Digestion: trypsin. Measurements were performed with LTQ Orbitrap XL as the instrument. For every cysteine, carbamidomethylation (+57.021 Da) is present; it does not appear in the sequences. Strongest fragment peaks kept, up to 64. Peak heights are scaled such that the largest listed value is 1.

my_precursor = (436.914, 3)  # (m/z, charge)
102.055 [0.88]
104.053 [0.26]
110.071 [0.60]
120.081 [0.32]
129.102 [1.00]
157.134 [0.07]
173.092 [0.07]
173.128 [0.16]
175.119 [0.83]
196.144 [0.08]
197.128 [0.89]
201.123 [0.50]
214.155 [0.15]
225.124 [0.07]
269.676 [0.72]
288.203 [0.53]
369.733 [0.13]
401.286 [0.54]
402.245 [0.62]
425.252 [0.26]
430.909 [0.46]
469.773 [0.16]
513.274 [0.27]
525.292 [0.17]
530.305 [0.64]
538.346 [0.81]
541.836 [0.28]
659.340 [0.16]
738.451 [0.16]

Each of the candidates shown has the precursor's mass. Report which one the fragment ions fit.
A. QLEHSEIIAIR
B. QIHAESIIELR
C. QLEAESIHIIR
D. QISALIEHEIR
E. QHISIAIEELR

(C)

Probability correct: 99%
Assignments:
mz,ion
102.06,E immonium
110.07,H immonium
173.13,SI-CO internal
175.12,y1
201.12,SI internal
214.16,a2
225.12,b2-NH3
269.68,y4²⁺
288.20,y2
369.73,y6²⁺
401.29,y3
425.25,y7-H2O²⁺
430.91,precursor-H2O³⁺
469.77,y8²⁺
525.29,y9-H2O²⁺
538.35,y4